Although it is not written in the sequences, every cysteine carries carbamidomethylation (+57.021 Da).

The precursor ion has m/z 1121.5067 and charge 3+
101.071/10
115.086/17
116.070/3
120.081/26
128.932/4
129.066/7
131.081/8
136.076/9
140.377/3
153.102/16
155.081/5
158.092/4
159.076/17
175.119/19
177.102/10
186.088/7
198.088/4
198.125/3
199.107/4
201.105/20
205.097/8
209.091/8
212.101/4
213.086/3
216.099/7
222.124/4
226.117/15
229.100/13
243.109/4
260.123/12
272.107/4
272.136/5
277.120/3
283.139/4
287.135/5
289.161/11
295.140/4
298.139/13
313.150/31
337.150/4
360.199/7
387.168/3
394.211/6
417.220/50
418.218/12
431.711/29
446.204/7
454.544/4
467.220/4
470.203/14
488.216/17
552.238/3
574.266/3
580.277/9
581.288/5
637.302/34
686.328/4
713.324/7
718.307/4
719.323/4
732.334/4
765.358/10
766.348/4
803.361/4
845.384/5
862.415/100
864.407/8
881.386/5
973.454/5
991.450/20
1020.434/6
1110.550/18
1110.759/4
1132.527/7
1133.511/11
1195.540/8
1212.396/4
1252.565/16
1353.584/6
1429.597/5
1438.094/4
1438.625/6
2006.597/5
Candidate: SATPMPGASGYGQSSQLGFGQTGGFEPQGYGANR [90%]
Modified residues: none
Elemental formula: C144H212N42O50S
Matched intensity: 73%
Cleavages seen: 16 of 33
Neutral mass: 3361.498 Da
Order not shown by the fragments: S1-A2, P4-M5, P6-A8, S9-Y11, G12-T22, G24-F25
Identified fragments: 862.415 y8, 417.220 y4, 637.302 y6, 313.150 int. PGAS, 431.711 y8++, 120.081 Imm-F, 991.450 y9, 201.105 int. PM-CO, 175.119 y1, 488.216 b5, 159.076 b2, 1252.565 y12, 226.117 int. PQ, 470.203 b5-H2O, 229.100 int. PM, 260.123 b3, 289.161 y2, 765.358 y7, 101.071 Imm-Q, 177.102 int. GF-CO, 580.277 y5, 136.076 Imm-Y, 205.097 int. GF, 131.081 a2, 1195.540 y11, 186.088 int. GQ, 713.324 b8, 446.204 int. PQGY, 360.199 y3, 129.066 int. GA, 216.099 int. QS, 1020.434 b11, 155.081 int. PG, 272.136 y2-NH3, 845.384 y8-NH3, 287.135 int. GQT, 973.454 y9-H2O, 283.139 int. PQG, 732.334 y14-H2O++, 243.109 int. GAN, 198.088 int. QS-H2O, 199.107 int. TP, 158.092 y1-NH3, 198.125 int. PQ-CO, 277.120 int. FE

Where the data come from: The peptides result from digestion with trypsin. The instrument was Q Exactive, and the fragmentation method was HCD.